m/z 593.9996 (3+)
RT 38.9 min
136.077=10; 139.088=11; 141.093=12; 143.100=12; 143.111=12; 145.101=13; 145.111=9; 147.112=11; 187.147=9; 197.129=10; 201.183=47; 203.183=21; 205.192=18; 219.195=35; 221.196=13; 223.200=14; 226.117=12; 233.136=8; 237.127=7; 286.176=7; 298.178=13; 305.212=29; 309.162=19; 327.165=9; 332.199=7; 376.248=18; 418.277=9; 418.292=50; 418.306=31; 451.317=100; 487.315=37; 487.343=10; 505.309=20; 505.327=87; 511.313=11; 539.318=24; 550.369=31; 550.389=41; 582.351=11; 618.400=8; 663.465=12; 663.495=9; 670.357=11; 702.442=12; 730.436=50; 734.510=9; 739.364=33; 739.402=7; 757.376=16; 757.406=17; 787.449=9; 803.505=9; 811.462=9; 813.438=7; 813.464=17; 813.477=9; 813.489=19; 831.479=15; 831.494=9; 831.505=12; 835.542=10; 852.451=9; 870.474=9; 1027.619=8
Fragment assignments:
  451.317 y1
  739.364 b4-H2O
  305.212 whole tag
  539.318 b2
  376.248 b1
  757.376 b4
  511.313 a2
  670.357 b3
  582.351 y2
  136.077 imm(Y)
  852.451 b5-H2O
  870.474 b5
  811.462 y4
Peptide: [iTRAQ8plex]-AYMSIVTQMK[iTRAQ8plex]
Estimated probability: 99%
PTMs: an iTRAQ 8-plex tag on the N-terminus and an iTRAQ 8-plex tag on K10; Calculated mass: 1778.9884 Da; Mass error: -6.4 ppm; Explained intensity: 25%; Bond coverage: 8 of 9; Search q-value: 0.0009; Taxon: Felis catus; Precursor neutral mass: 1778.977 Da; Residues the ladder does not order: T7-Q8

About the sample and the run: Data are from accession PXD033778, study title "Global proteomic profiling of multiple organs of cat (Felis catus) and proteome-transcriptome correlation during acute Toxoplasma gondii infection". The sample derives from Felis catus. Recorded for this sample: time: 7 days post-infection. The proteins had been digested by trypsin. Instrument: TripleTOF 5600.